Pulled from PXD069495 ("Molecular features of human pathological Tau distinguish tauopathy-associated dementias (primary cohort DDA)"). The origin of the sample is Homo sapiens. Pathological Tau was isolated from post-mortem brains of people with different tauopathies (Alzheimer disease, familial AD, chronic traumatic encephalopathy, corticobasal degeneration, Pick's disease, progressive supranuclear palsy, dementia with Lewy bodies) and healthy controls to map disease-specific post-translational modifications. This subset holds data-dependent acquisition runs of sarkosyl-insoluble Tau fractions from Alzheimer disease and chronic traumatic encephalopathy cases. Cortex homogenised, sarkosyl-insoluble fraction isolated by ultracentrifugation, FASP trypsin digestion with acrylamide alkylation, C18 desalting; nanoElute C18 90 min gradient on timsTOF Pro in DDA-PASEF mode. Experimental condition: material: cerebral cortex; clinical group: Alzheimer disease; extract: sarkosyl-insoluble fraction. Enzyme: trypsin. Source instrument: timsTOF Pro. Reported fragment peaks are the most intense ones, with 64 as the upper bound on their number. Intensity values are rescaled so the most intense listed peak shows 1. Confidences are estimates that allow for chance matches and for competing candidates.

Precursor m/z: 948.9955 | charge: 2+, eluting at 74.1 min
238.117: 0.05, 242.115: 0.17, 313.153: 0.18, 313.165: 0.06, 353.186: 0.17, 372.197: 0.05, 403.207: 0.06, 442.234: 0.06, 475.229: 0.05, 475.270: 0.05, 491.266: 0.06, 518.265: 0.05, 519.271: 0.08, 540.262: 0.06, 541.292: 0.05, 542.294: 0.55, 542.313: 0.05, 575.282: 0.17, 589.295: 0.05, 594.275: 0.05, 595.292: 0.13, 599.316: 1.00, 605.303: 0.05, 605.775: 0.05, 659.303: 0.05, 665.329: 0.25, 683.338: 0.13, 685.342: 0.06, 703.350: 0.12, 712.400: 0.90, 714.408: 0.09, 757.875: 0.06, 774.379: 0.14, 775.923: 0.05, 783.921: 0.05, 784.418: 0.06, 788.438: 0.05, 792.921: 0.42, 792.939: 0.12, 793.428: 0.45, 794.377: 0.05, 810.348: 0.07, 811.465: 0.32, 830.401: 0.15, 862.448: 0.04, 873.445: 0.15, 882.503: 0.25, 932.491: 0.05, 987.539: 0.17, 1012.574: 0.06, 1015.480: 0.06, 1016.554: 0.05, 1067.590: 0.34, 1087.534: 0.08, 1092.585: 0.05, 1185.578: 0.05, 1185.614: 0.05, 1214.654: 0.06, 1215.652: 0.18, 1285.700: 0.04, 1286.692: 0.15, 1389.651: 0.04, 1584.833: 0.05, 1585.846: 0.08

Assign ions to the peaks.
b3 (242.12) | b4 (313.15) | int(PTTAF) (518.27) | y6 (542.29) | int(PTTAFG) (575.28) | y7 (599.32) | b8-H2O (665.33) | b8 (683.34) | y8 (712.40) | y17-H2O^2 (783.92) | y17-NH3^2 (784.42) | y17^2 (792.92) | y17^2 iso1 (793.43) | y9 (811.47) | b9 (830.40) | y10 (882.50) | b11 (1015.48) | y12 (1067.59) | b13 (1185.58) | y13 (1214.65) | y14 (1285.70) | y17 (1584.83) | y17 iso1 (1585.85)

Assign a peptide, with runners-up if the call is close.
{"[Acetyl]-AGAAPTTAFGQAVIGPPGSGK": 0.99}

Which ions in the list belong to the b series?
b3, b4, b8, b9, b11 and b13.